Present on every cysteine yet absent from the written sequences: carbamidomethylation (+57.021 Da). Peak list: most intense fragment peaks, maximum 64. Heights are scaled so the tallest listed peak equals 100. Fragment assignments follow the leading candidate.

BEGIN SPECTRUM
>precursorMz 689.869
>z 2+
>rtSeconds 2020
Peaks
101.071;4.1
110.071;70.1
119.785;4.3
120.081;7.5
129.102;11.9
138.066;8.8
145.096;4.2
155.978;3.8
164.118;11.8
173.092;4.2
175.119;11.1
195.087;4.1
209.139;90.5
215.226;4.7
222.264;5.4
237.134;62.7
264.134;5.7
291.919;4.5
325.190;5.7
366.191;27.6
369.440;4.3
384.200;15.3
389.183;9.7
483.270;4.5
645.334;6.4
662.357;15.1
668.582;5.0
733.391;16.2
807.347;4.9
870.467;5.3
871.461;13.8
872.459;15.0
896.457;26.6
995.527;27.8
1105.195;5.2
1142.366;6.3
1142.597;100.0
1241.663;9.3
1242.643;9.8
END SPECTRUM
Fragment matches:
* 175.119 = y1
* 662.357 = y5
* 733.391 = y6
* 896.457 = y7
* 995.527 = y8
* 1142.597 = y9
* 1241.663 = y10
* 237.134 = b2
* 384.200 = b3
* 483.270 = b4
* 645.334 = y5-17
* 366.191 = b3-18
* 209.139 = a2
* 110.071 = imm(H)
* 120.081 = imm(F)
Interpretation: HVFVYAPLNYR
Confidence in the match: 99%
PTMs: none
Molecular formula: C67H95N17O15
Theoretical neutral mass: 1377.7194 Da
Bonds covered: 7 of 10
Stretches of unproven order: P7-Y10

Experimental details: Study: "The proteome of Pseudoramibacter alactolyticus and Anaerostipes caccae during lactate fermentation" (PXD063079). Species listed for the study: Anaerostipes caccae and Pseudoramibacter alactolyticus. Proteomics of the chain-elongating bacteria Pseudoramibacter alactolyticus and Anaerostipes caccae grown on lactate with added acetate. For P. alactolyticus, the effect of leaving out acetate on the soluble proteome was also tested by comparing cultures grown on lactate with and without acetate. Mid-exponential cell pellets lysed by bead beating in deoxycholate/B-PER, TCA precipitation, reduction/alkylation, trypsin digestion, C18 tip cleanup; label-free nanoLC-MS/MS on Q Exactive, C18, positive mode, Top10 DDA. Sample details: material: cells; time: mid-exponential phase. The sample was digested using trypsin. Setup: Q Exactive, HCD.